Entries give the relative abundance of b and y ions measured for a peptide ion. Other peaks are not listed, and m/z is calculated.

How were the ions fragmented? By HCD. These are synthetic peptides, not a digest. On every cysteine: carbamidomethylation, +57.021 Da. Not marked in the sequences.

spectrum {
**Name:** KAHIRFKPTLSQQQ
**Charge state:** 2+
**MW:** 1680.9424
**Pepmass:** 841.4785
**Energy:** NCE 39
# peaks
147.076 [433] y1
200.139 [65] b2
275.135 [180] y2
337.198 [205] b3
441.277 [116] b7++
450.282 [229] b4
540.327 [132] b9++
596.869 [145] b10++
606.383 [271] b5
640.385 [184] b11++
704.415 [116] b12++
753.452 [254] b6
768.444 [62] b13++
801.410 [88] y7
881.547 [999] b7
1192.731 [196] b10
1232.675 [112] y10
1279.763 [141] b11
1345.759 [93] y11
1407.822 [116] b12
1482.818 [75] y12
}

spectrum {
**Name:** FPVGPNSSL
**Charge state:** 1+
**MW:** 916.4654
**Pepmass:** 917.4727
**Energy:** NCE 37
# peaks
132.102 [43] y1
219.134 [157] y2
245.128 [999] b2
306.166 [58] y3
344.197 [157] b3
401.218 [507] b4
517.262 [702] y5
574.283 [412] y6
612.314 [80] b6
673.352 [68] y7
699.346 [35] b7
770.404 [286] y8
}

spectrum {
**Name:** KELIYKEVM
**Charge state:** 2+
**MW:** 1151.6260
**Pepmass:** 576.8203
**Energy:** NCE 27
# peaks
150.058 [673] y1
249.127 [522] y2
371.229 [339] b3
484.313 [417] b4
502.295 [999] b8++
506.264 [189] y4
647.376 [508] b5
669.328 [599] y5
782.412 [298] y6
895.496 [693] y7
904.514 [307] b7
1003.582 [314] b8
1024.538 [663] y8
}

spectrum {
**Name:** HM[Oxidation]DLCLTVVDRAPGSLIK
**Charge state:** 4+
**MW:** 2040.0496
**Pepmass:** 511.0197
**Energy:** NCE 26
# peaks
147.113 [146] y1
187.144 [14] y3++
257.110 [18] b4++
260.197 [57] y2
337.125 [63] b5++
352.545 [10] y10+++
385.568 [44] y11+++
400.129 [87] b3
419.250 [16] y12+++
421.266 [14] y8++
444.191 [123] b7++
478.780 [114] y9++
513.213 [259] b4
528.314 [696] y10++
577.848 [639] y11++
628.372 [999] y12++
673.243 [387] b5
684.914 [335] y13++
685.424 [270] y7
764.929 [61] y14++
786.327 [146] b6
887.375 [37] b7
}

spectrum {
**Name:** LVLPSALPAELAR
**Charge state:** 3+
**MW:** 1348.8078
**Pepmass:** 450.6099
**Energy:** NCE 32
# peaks
175.119 [114] y1
213.160 [255] b2
246.156 [51] y2
326.244 [51] b3
328.690 [779] y6++
359.240 [171] y3
385.232 [21] y7++
488.283 [364] y4
559.320 [560] y5
581.366 [131] b6
656.373 [999] y6
694.450 [45] b7
769.457 [32] y7
840.494 [11] y8
927.526 [44] y9
1024.579 [20] y10
}

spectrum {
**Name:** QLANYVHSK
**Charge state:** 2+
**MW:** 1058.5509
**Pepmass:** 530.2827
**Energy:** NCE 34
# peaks
147.113 [315] y1
234.145 [570] y2
242.150 [262] b2
313.187 [94] b3
371.204 [925] y3
409.711 [51] y7++
457.230 [53] b8++
470.272 [420] y4
633.336 [427] y5
747.378 [522] y6
818.416 [999] y7
931.500 [154] y8
}

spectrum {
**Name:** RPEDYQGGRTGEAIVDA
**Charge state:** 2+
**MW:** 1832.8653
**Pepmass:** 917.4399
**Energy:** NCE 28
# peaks
205.082 [8] y2
254.161 [83] b2
304.150 [12] y3
383.204 [62] b3
498.231 [391] b4
530.252 [28] b9++
580.776 [20] b10++
661.294 [11] b5
673.808 [120] b12++
709.326 [19] b13++
765.868 [27] b14++
789.353 [13] b6
815.403 [55] b15++
839.389 [6] y16++
872.916 [999] b16++
903.396 [9] b8
1045.527 [13] y11
1336.649 [151] y13
1451.676 [26] y14
1580.719 [24] y15
1677.771 [23] y16
}

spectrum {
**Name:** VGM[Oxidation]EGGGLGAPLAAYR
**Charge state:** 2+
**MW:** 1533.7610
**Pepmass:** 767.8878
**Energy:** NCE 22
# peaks
175.119 [273] y1
304.133 [89] b3
338.182 [203] y2
409.219 [179] y3
433.175 [147] b4
480.257 [133] y4
490.197 [97] b5
547.218 [102] b6
689.843 [124] y14++
690.393 [756] y6
717.324 [493] b8
718.354 [297] y15++
761.430 [195] y7
774.345 [86] b9
818.452 [999] y8
845.382 [326] b10
931.536 [229] y9
988.557 [173] y10
1045.579 [212] y11
1102.600 [301] y12
1126.556 [111] b13
1197.593 [79] b14
1231.643 [192] y13
}

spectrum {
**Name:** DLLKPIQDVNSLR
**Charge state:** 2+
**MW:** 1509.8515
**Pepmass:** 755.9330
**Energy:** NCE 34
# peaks
175.119 [136] y1
229.118 [290] b2
288.203 [37] y2
342.202 [28] b3
375.235 [33] y3
521.288 [52] y9++
585.336 [80] y10++
588.346 [204] y5
703.373 [42] y6
831.432 [64] y7
944.516 [48] y8
1041.569 [999] y9
1169.664 [100] y10
}

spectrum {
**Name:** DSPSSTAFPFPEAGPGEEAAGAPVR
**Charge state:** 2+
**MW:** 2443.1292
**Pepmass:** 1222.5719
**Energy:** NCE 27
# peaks
175.119 [42] y1
203.066 [4] b2
274.187 [4] y2
300.119 [9] b3
371.240 [254] y3
387.151 [50] b4
442.277 [37] y4
474.183 [17] b5
499.299 [125] y5
570.336 [67] y6
575.231 [40] b6
641.373 [67] y7
646.268 [308] b7
704.347 [206] y15++
770.416 [52] y8
777.881 [34] y16++
793.336 [548] b8
826.407 [331] y17++
890.389 [45] b9
899.458 [13] y9
899.942 [399] y18++
935.460 [25] y19++
956.480 [11] y10
985.984 [12] y20++
1029.500 [15] y21++
1037.457 [149] b10
1053.532 [130] y11
1110.554 [254] y12
1121.542 [151] y23++
1134.510 [7] b11
1165.058 [4] y24++
1181.591 [159] y13
1263.553 [24] b12
1310.634 [29] y14
1334.590 [35] b13
1391.611 [15] b14
1407.686 [553] y15
1554.755 [58] y16
1651.807 [999] y17
1798.876 [113] y18
1869.913 [33] y19
1945.845 [2] b20
1970.961 [5] y20
}

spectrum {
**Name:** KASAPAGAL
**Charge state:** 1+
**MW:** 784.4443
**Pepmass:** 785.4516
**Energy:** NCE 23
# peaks
358.208 [311] b4
428.250 [999] y5
499.287 [107] y6
526.298 [132] b6
583.320 [164] b7
586.320 [101] y7
654.357 [635] b8
657.357 [138] y8
}